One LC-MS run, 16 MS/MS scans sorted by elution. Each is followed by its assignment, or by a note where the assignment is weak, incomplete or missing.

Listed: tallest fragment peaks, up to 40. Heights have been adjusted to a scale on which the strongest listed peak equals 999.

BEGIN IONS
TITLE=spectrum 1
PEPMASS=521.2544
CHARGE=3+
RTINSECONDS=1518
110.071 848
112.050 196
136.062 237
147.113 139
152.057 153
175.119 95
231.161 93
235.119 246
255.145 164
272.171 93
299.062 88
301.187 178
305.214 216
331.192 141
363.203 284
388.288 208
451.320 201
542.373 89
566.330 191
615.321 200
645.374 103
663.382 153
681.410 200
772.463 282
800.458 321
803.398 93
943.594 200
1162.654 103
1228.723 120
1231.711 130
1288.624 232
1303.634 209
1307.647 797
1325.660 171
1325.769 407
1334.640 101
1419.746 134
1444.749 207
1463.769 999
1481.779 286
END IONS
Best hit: [TMTpro]-RMS[Phospho]STGGQTPR
Match confidence: 90%
Next best: none in contention
Identified fragments:
175.119 → y1
231.161 → b1 2+
255.145 → y2-NH3
272.171 → y2
305.214 → tag ion
331.192 → b3-H3PO4 2+
615.321 → y6
803.398 → y8

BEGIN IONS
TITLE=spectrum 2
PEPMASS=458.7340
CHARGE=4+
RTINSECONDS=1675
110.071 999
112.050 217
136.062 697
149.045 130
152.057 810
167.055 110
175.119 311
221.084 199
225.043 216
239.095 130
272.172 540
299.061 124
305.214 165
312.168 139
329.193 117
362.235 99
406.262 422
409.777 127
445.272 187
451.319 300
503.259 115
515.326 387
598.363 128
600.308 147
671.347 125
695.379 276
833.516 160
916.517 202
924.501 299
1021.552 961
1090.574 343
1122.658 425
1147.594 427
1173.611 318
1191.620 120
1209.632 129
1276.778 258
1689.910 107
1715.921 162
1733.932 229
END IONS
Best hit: [TMTpro]-THTS[Phospho]PPRAPSSPGR
Match confidence: 90%
Next best: [TMTpro]-THT[Phospho]SPPRAPSSPGR - 5%
The site of the modification is ambiguous.
Identified fragments, taking the likeliest candidate:
110.071 → H immonium
175.119 → y1
305.214 → tag ion
312.168 → y3-NH3
329.193 → y3
406.262 → b1
503.259 → y5
515.326 → a2
600.308 → y6
671.347 → y7
924.501 → y9
1021.552 → y10
1090.574 → y11-H3PO4
1191.620 → y12-H3PO4

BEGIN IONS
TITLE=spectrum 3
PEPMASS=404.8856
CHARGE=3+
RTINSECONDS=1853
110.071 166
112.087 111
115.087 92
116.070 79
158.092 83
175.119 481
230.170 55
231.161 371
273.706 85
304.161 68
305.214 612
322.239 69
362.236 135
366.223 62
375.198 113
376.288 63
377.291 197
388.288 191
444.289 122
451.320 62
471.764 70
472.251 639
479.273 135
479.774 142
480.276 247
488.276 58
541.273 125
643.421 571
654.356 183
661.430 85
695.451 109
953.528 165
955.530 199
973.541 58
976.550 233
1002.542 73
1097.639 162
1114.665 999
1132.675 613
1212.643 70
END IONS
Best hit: [TMTpro]-RLS[Phospho]PAER
Match confidence: 99%
Next best: none in contention
Identified fragments:
112.087 → R-NH3 immonium
158.092 → y1-NH3
175.119 → y1
231.161 → b1 2+
304.161 → y2
305.214 → tag ion
375.198 → y3
472.251 → y4
541.273 → y5-H3PO4
643.421 → b3-H3PO4
654.356 → y6-H3PO4
1212.643 → precursor

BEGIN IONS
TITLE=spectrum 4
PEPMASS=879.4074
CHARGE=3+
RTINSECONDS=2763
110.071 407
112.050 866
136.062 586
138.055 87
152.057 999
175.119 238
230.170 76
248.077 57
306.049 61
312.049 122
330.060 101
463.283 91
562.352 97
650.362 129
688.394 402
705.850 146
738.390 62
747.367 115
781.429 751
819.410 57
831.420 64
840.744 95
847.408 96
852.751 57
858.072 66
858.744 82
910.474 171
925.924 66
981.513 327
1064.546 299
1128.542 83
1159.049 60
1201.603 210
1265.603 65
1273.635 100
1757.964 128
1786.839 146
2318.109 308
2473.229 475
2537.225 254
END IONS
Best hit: [TMTpro]-ASVGS[Phospho]PGGSSEAHM[Oxidation]AEPALSTHR
Match confidence: 90%
Next best: none in contention
Identified fragments:
110.071 → H immonium
175.119 → y1
463.283 → b2
562.352 → b3
688.394 → b5-H3PO4
705.850 → b13-H3PO4 2+
781.429 → y7
858.072 → precursor-CH4SO 3+
910.474 → y8
925.924 → y18 2+
981.513 → y9
1064.546 → y10-CH4SO
1128.542 → y10
1201.603 → y11-CH4SO
1265.603 → y11
1273.635 → b12-H3PO4
1786.839 → y18-CH4SO

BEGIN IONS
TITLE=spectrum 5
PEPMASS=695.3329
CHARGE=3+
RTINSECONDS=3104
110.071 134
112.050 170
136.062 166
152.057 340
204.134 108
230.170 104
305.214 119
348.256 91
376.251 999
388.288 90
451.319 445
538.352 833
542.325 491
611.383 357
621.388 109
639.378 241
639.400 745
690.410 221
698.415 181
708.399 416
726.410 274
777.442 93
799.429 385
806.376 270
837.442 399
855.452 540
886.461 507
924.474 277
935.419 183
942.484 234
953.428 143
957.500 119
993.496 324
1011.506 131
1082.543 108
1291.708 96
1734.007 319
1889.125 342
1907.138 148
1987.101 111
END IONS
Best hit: [TMTpro]-APS[Phospho]PSESSASC[Carbamidomethyl]TSK[TMTpro]
Match confidence: 99%
Next best: none in contention
Identified fragments:
305.214 → tag ion
348.256 → a1
376.251 → b1
451.319 → y1
538.352 → y2
542.325 → b3-H3PO4
621.388 → y3-H2O
639.378 → b4-H3PO4
639.400 → y3
726.410 → b5-H3PO4
799.429 → y4
806.376 → b5-H2O
855.452 → b6-H3PO4
886.461 → y5
935.419 → b6-H2O
942.484 → b7-H3PO4
953.428 → b6
957.500 → y6

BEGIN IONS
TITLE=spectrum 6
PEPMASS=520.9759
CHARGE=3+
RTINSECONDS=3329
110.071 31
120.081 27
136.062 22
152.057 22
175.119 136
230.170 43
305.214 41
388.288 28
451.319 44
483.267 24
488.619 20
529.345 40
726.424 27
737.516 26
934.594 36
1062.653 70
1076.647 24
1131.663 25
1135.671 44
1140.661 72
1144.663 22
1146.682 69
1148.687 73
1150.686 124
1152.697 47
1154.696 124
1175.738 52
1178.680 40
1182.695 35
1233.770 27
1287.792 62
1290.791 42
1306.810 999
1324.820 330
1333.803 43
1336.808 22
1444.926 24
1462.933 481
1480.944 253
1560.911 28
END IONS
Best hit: [TMTpro]-K[TMTpro]QS[Phospho]QLLR
Match confidence: 90%
Next best: none in contention
Identified fragments:
175.119 → y1
305.214 → tag ion
529.345 → y4
726.424 → y6-H3PO4
737.516 → b1
934.594 → b3-H3PO4
1062.653 → b4-H3PO4
1175.738 → b5-H3PO4
1560.911 → precursor

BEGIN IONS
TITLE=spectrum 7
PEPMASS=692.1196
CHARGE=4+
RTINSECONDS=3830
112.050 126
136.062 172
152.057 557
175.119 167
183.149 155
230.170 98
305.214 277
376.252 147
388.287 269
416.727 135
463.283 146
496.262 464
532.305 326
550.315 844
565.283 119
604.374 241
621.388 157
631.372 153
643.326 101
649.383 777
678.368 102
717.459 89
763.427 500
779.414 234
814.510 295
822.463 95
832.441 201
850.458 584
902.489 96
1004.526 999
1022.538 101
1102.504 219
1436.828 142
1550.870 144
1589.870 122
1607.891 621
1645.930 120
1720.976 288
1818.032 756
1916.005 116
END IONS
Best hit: [TMTpro]-ASSVNSPLGNK[TMTpro]PQTLS[Phospho]PSHR
Match confidence: 99%
Next best: none in contention
Identified fragments:
175.119 → y1
305.214 → tag ion
376.252 → b1
463.283 → b2
496.262 → y4
532.305 → b3-H2O
550.315 → b3
565.283 → y5-H3PO4
604.374 → int(GNK[TMTpro])
621.388 → a4
631.372 → b4-H2O
649.383 → b4
678.368 → y6-H3PO4
717.459 → int(LGNK[TMTpro])
763.427 → b5
779.414 → y7-H3PO4
814.510 → int(PLGNK[TMTpro])
822.463 → a6
832.441 → b6-H2O
850.458 → b6
1004.526 → y9-H3PO4
1102.504 → y9
1436.828 → y10-H3PO4
1550.870 → y11-H3PO4
1607.891 → y12-H3PO4
1720.976 → y13-H3PO4
1818.032 → y14-H3PO4
1916.005 → y14

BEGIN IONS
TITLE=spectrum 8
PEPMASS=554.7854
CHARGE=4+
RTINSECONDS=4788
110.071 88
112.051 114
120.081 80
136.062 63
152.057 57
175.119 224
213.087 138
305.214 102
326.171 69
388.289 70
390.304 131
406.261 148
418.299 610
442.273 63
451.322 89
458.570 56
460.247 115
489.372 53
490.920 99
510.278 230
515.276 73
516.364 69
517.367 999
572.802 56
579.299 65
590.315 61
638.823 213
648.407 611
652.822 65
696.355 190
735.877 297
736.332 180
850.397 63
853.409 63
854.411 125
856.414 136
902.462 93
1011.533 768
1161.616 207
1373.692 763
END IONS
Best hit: [TMTpro]-IVMPPDLEPSRS[Phospho]PTHR
Match confidence: 95%
Next best: [TMTpro]-IVMPPDLEPS[Phospho]RSPTHR - 5%
The site of the modification is ambiguous.
Identified fragments, taking the likeliest candidate:
110.071 → H immonium
175.119 → y1
213.087 → int(PD)
305.214 → tag ion
326.171 → int(PDL)
390.304 → a1
418.299 → b1
460.247 → y8-H3PO4 2+
489.372 → a2
510.278 → y4
517.367 → b2
579.299 → y5-H3PO4
638.823 → y11-H3PO4 2+
648.407 → b3
735.877 → y13-H3PO4 2+
736.332 → y12 2+
902.462 → b13 2+
1161.616 → y10-H3PO4
1373.692 → y12-H3PO4

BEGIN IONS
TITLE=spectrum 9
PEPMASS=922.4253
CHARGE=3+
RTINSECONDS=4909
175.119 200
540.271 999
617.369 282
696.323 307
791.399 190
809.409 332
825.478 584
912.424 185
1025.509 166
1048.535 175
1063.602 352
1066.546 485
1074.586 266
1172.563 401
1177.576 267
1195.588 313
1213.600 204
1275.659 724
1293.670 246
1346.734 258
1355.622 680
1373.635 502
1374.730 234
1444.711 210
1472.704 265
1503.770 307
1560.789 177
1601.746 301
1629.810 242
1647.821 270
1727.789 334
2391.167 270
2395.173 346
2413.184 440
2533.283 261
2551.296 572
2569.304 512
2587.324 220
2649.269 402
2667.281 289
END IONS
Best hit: [TMTpro]-RSS[Phospho]AGSLESNVEGSIISS[Phospho]PHMR
Match confidence: 50%
Next best: [TMTpro]-RS[Phospho]SAGSLESNVEGSIISS[Phospho]PHMR - 35%; [TMTpro]-RSS[Phospho]AGSLESNVEGSIIS[Phospho]SPHMR - 5%
The site of the modification is ambiguous.
Identified fragments, taking the likeliest candidate:
175.119 → y1
540.271 → y4
617.369 → b3-H3PO4
696.323 → y6-H3PO4
809.409 → y7-H3PO4
912.424 → b6-H2O
1025.509 → b7-H2O
1066.546 → y10-H3PO4
1074.586 → b8-H3PO4
1172.563 → b8
1195.588 → y11-H3PO4
1275.659 → b10-H3PO4
1355.622 → b10-H2O
1373.635 → b10
1374.730 → b11-H3PO4
1444.711 → a11
1472.704 → b11
1503.770 → b12-H3PO4
1560.789 → b13-H3PO4
1601.746 → b12
1647.821 → b14-H3PO4
1727.789 → b14-H2O

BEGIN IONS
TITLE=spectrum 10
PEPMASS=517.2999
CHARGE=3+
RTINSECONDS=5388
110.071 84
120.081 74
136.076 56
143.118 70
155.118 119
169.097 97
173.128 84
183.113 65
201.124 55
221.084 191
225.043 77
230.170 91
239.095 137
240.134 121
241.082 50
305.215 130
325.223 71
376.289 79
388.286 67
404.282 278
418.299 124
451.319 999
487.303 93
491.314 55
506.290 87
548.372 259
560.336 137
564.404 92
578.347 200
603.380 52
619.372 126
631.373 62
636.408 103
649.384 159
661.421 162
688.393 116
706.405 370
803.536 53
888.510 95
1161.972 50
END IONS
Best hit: [TMTpro]-VSSAGLS[Phospho]LK[TMTpro]
Match confidence: 99%
Next best: none in contention
Identified fragments:
305.215 → tag ion
376.289 → a1
404.282 → b1
451.319 → y1
491.314 → b2
560.336 → b3-H2O
564.404 → y2
578.347 → b3
631.373 → b4-H2O
649.384 → b4
688.393 → b5-H2O
706.405 → b5
803.536 → y5-H3PO4
888.510 → b7-H3PO4

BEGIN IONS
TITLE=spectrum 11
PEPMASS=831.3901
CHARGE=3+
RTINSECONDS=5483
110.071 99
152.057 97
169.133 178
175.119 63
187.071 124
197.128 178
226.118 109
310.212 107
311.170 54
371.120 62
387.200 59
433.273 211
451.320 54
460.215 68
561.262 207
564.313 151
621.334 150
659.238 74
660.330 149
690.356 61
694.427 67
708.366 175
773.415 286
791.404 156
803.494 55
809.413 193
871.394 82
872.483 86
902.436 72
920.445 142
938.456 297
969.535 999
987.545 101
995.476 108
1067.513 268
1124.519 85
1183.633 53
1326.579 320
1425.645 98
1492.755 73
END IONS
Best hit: [TMTpro]-QMGSTEGESDVPVLVTSES[Phospho]R
Match confidence: 50%
Next best: [TMTpro]-QMGSTEGESDVPVLVTS[Phospho]ESR - 45%
The site of the modification is ambiguous.
Identified fragments, taking the likeliest candidate:
169.133 → int(VP-CO)
175.119 → y1
187.071 → int(EG)
197.128 → int(VP)
310.212 → int(PVL)
433.273 → b1
460.215 → y4-H3PO4
561.262 → y5-H3PO4
564.313 → b2
621.334 → b3
659.238 → y5
660.330 → y6-H3PO4
690.356 → b4-H2O
708.366 → b4
773.415 → y7-H3PO4
791.404 → b5-H2O
809.413 → b5
871.394 → y7
872.483 → y8-H3PO4
920.445 → b6-H2O
938.456 → b6
969.535 → y9-H3PO4
995.476 → b7
1067.513 → y9
1124.519 → b8
1183.633 → y11-H3PO4
1326.579 → b10
1425.645 → b11

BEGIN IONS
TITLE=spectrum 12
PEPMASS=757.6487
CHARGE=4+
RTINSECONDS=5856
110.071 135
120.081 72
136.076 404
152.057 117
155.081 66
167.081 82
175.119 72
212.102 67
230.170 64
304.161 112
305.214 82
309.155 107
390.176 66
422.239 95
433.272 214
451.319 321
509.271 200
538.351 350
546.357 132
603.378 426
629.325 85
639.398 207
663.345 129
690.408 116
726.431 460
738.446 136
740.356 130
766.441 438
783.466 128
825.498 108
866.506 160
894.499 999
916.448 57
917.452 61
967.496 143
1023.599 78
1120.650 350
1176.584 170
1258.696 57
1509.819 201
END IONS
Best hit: [TMTpro]-QLGYQPPNLS[Phospho]PGPSSPPTVSTSK[TMTpro]
Match confidence: 55%
Next best: [TMTpro]-QLGYQPPNLSPGPSS[Phospho]PPTVSTSK[TMTpro] - 30%; [TMTpro]-QLGYQPPNLSPGPS[Phospho]SPPTVSTSK[TMTpro] - 10%
The site of the modification is ambiguous.
Identified fragments, taking the likeliest candidate:
136.076 → Y immonium
155.081 → int(PG)
212.102 → int(PN)
305.214 → tag ion
309.155 → int(PPN)
422.239 → int(PPNL)
433.272 → b1
451.319 → y1
538.351 → y2
546.357 → b2
603.378 → b3
639.398 → y3
726.431 → y4
738.446 → a4
766.441 → b4
825.498 → y5
866.506 → a5
894.499 → b5
1023.599 → y7
1120.650 → y8

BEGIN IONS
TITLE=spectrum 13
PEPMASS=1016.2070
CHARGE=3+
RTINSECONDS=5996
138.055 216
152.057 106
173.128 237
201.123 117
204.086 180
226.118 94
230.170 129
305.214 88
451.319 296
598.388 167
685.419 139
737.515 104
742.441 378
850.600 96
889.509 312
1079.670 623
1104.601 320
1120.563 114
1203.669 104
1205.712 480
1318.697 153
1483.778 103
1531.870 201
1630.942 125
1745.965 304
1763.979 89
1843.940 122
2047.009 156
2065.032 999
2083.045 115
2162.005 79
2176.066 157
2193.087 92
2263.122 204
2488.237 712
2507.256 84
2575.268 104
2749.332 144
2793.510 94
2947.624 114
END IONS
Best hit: [TMTpro]-K[TMTpro]LGGDGS[Phospho]PTQVDVSQFGSFK[TMTpro]
Match confidence: 95%
Next best: none in contention
Identified fragments:
305.214 → tag ion
451.319 → y1
598.388 → y2
685.419 → y3
737.515 → b1
742.441 → y4
850.600 → b2
889.509 → y5
1079.670 → b5
1104.601 → y7
1203.669 → y8
1205.712 → b7-H3PO4
1318.697 → y9
1483.778 → b9-H2O
1531.870 → b10-H3PO4
1630.942 → b11-H3PO4
1745.965 → b12-H3PO4
1843.940 → b12

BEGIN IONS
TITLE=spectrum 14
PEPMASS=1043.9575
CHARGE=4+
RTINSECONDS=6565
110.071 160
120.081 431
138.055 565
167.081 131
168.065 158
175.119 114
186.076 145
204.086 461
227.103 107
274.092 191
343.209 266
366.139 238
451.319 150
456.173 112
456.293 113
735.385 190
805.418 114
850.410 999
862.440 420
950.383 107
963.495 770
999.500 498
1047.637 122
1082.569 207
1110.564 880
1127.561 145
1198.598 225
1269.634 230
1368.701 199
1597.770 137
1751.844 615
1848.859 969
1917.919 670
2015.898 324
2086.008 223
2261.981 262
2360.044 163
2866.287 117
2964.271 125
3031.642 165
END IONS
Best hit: [TMTpro]-DSLDDLFPNEDEQS[Phospho]PAPS[Phospho]PGGGDVAAQHGGYEIPAR
Match confidence: 99%
Next best: none in contention
Identified fragments:
110.071 → H immonium
120.081 → F immonium
175.119 → y1
343.209 → y3
456.173 → int(PNED)
456.293 → y4
735.385 → b4
805.418 → y7
850.410 → b5
862.440 → y8
963.495 → b6
999.500 → y9
1082.569 → a7
1110.564 → b7
1127.561 → y10
1198.598 → y11
1269.634 → y12
1368.701 → y13
1597.770 → y16
1751.844 → y18
1917.919 → y20-H3PO4
2015.898 → y20
2086.008 → y22-H3PO4

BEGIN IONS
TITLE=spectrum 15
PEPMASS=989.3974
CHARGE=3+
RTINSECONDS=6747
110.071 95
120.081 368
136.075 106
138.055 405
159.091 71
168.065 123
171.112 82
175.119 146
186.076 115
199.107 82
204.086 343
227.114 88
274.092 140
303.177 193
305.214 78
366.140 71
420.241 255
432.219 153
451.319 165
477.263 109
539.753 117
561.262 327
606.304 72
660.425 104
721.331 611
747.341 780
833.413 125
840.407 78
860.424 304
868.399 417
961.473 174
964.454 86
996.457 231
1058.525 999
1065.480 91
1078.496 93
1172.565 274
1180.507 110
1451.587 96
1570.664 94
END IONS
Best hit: [TMTpro]-GDEDFQS[Phospho]DS[Phospho]DSFNPTLWEEQR
Match confidence: 40%
Next best: [TMTpro]-GDEDFQS[Phospho]DSDS[Phospho]FNPTLWEEQR - 30%; [TMTpro]-GDEDFQSDS[Phospho]DS[Phospho]FNPTLWEEQR - 25%
The site of the modification is ambiguous.
Identified fragments, taking the likeliest candidate:
120.081 → F immonium
159.091 → W immonium
171.112 → int(PT-CO)
175.119 → y1
199.107 → int(PT)
303.177 → y2
305.214 → tag ion
432.219 → y3
477.263 → b2
561.262 → y4
606.304 → b3
721.331 → b4
747.341 → y5
840.407 → a5
860.424 → y6
868.399 → b5
961.473 → y7
996.457 → b6
1058.525 → y8
1065.480 → b7-H3PO4
1172.565 → y9
1180.507 → b8-H3PO4

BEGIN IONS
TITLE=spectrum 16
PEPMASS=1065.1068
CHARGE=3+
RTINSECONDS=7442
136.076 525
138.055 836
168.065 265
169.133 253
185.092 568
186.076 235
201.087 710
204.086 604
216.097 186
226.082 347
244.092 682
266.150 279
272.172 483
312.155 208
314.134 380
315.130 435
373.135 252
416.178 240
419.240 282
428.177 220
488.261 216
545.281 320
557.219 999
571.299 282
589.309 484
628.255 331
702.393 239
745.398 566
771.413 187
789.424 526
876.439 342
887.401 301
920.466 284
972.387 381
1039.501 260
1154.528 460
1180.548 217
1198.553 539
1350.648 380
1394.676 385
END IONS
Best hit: [Acetyl]-AAENEASQESALGAYS[Phospho]PVDYMSITS[Phospho]FPR
Match confidence: 85%
Next best: [Acetyl]-AAENEASQES[Phospho]ALGAYSPVDYMSITS[Phospho]FPR - 5%
The site of the modification is ambiguous.
Identified fragments, taking the likeliest candidate:
136.076 → Y immonium
185.092 → b2
201.087 → int(AE)
216.097 → int(SQ)
226.082 → int(EN-H2O)
244.092 → int(EN)
272.172 → y2
312.155 → int(PVD)
314.134 → b3
315.130 → int(AEN)
373.135 → int(ENE)
416.178 → int(EASQ)
419.240 → y3
428.177 → b4
488.261 → y4-H3PO4
557.219 → b5
589.309 → y5-H3PO4
628.255 → b6
702.393 → y6-H3PO4
789.424 → y7-H3PO4
887.401 → y7
920.466 → y8-H3PO4
972.387 → b9
1198.553 → y10-H3PO4
1394.676 → y12-H3PO4

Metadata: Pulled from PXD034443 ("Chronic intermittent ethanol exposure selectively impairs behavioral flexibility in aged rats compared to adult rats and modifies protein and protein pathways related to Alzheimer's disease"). Sample: Rattus norvegicus. Protein digestion was performed with trypsin. The experiment used Q Exactive HF as its mass spectrometer.